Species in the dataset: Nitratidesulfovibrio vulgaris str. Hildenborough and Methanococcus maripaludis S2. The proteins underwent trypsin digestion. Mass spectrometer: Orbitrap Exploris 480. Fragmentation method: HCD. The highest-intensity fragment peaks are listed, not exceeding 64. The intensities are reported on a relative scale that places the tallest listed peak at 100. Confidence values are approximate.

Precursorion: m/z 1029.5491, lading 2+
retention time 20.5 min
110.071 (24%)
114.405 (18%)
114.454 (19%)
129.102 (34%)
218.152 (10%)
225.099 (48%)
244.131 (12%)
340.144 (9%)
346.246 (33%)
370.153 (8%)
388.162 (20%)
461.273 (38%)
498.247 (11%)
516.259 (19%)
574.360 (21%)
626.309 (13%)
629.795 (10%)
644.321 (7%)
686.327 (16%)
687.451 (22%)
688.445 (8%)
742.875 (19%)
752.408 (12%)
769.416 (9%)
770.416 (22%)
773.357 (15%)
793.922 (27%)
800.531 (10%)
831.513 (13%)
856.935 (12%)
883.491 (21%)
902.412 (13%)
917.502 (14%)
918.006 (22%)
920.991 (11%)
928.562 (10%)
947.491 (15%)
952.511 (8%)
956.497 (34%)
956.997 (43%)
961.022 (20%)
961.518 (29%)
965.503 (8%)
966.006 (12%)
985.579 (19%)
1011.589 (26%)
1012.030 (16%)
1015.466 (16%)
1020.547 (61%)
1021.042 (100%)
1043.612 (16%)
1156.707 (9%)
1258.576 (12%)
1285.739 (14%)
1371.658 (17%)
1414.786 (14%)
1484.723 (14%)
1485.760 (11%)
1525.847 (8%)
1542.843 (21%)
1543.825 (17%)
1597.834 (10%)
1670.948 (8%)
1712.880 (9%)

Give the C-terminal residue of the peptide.
K (lysine).

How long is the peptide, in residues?
17 residues.

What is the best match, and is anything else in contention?
HSYKQEEINEILIDKAK
Est. probability: 0.99
Close rivals: none

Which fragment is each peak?
1021.042	precursor-NH3 2+
1020.547	precursor-H2O 2+
225.099	b2
956.997	b16 2+ 13C
461.273	y4
129.102	y1-H2O
956.497	b16 2+
346.246	y3
961.518	y16 2+ 13C
110.071	imm. H
918.006	y15 2+ 13C
687.451	y6
1542.843	y13
574.360	y5
961.022	y16 2+
388.162	b3
742.875	b12 2+
516.259	b4
1371.658	b11
1015.466	b8
686.327	b11 2+
1043.612	y9
773.357	b6
947.491	b16-H2O 2+
917.502	y15 2+
1285.739	y11
1484.723	b12
1414.786	y12
626.309	b5-H2O
902.412	b7
244.131	int DK
1258.576	b10
856.935	b14 2+
920.991	b15 2+
498.247	b4-H2O
629.795	b10 2+
1597.834	b13
218.152	y2
800.531	y7
1156.707	y10
1712.880	b14
370.153	b3-H2O
1670.948	y14
952.511	y16-NH3 2+
644.321	b5

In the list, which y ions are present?
y2, y3, y4, y5, y6, y7, y9, y10, y11, y12, y13, y14, y15 and y16.